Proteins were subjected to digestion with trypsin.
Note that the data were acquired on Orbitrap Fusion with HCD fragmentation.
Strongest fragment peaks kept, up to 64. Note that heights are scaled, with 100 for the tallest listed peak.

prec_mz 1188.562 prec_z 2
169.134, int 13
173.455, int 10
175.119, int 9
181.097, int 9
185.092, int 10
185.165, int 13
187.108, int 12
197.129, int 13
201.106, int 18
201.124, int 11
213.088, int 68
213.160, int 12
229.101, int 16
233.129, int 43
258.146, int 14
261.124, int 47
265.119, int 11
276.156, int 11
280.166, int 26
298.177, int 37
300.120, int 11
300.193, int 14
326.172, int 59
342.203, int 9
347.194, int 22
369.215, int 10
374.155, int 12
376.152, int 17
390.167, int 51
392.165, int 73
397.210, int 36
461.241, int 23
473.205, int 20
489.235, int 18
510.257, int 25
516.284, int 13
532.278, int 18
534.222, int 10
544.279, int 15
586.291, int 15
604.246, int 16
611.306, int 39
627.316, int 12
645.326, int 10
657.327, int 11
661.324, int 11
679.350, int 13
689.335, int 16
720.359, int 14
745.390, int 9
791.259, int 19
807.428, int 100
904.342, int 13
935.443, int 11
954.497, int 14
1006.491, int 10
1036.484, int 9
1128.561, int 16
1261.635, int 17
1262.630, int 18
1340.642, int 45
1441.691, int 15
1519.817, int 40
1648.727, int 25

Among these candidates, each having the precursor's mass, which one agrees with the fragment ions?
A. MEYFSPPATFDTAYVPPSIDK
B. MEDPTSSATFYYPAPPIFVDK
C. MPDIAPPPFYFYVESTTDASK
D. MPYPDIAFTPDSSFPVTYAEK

Option D. The number of matched b and y ions is 0 for A, 0 for B, 1 for C and 14 for D.

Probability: 0.99
Peaks accounted for: 201.106: a2, 229.101: b2, 258.146: y2-H2O, 276.156: y2, 280.166: internal PVT-H2O, 298.177: internal PVT, 300.120: internal PDS, 326.172: internal PDI, 347.194: y3, 374.155: b3-H2O, 376.152: internal YPD, 392.165: b3, 397.210: internal PDIA, 461.241: internal PVTY, 473.205: internal PYPD, 489.235: internal YPDI, 510.257: y4, 532.278: internal PVTYA, 534.222: internal PDSSF, 544.279: internal PDIAF, 586.291: internal PYPDI, 604.246: b5, 611.306: y5, 645.326: internal PDIAFT, 657.327: internal PYPDIA, 661.324: internal PVTYAE, 807.428: y7, 935.443: b8, 954.497: y8, 1036.484: b9, 1128.561: y10, 1340.642: y12, 1441.691: y13, 1648.727: b15-H2O